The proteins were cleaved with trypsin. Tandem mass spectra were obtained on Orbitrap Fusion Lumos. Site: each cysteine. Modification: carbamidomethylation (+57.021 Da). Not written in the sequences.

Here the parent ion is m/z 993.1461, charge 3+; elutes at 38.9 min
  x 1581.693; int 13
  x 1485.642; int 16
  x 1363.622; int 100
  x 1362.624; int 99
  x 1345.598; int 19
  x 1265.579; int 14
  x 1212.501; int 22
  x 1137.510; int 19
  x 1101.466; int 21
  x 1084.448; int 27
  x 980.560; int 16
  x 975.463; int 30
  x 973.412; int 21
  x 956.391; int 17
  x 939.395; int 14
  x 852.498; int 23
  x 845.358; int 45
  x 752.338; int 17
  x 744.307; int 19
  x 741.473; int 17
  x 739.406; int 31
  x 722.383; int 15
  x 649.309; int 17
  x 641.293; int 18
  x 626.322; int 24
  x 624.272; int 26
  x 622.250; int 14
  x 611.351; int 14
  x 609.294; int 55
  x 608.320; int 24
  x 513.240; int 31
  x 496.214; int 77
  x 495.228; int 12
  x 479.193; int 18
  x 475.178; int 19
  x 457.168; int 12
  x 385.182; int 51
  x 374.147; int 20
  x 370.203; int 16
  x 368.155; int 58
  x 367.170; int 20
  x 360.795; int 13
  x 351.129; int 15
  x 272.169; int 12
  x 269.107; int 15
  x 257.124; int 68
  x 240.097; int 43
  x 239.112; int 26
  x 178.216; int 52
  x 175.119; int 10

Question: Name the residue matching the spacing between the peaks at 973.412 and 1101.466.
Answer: The gap equals 128.054 and corresponds to glutamine (Q), which has a residue mass of 128.059.

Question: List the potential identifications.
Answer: QQQQLLIQQQQQQQQQQTQQNHMS - very strong

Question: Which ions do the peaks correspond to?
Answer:
m/z 239.112: b2-H2O
m/z 240.097: b2-NH3
m/z 257.124: b2
m/z 269.107: int HM
m/z 367.170: b3-H2O
m/z 368.155: b3-NH3
m/z 374.147: y3
m/z 385.182: b3
m/z 495.228: b4-H2O
m/z 496.214: b4-NH3
m/z 513.240: b4
m/z 608.320: b5-H2O
m/z 609.294: b5-NH3
m/z 626.322: b5
m/z 722.383: b6-NH3
m/z 739.406: b6
m/z 744.307: y6
m/z 845.358: y7
m/z 852.498: b7
m/z 956.391: y8-NH3
m/z 973.412: y8
m/z 1084.448: y9-NH3
m/z 1101.466: y9
m/z 1212.501: y10-NH3
m/z 1485.642: y12

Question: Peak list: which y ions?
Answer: y3, y6, y7, y8, y9 and y12.

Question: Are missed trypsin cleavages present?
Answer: The peptide contains none.